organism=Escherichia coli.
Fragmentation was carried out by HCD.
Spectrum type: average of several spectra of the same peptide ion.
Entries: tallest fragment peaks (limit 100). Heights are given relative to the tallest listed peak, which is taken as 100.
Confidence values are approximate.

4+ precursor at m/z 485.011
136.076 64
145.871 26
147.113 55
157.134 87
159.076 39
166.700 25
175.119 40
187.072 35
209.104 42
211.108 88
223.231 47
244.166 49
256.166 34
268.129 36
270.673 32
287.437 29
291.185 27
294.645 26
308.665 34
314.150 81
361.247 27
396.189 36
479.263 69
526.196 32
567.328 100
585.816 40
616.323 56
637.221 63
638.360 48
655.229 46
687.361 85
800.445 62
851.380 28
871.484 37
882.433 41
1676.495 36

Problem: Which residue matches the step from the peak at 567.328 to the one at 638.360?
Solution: The gap comes to 71.032. The residue that fits is alanine (A), residue mass 71.037.

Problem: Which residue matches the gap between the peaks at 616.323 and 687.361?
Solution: The match is alanine (A): gap 71.038, residue mass 71.037.

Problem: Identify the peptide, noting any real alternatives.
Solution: APRLEAEDALALAHFQGK
Estimated probability: 99%
Could also be: none in contention

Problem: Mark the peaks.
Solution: y1 147.113, y4 479.263, y5 616.323, y5^2 308.665, y6 687.361, y7 800.445, y8 871.484, y11^2 585.816, b5 567.328, b6 638.360, b8 882.433, internal ALA 256.166

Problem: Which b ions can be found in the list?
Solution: b5, b6 and b8.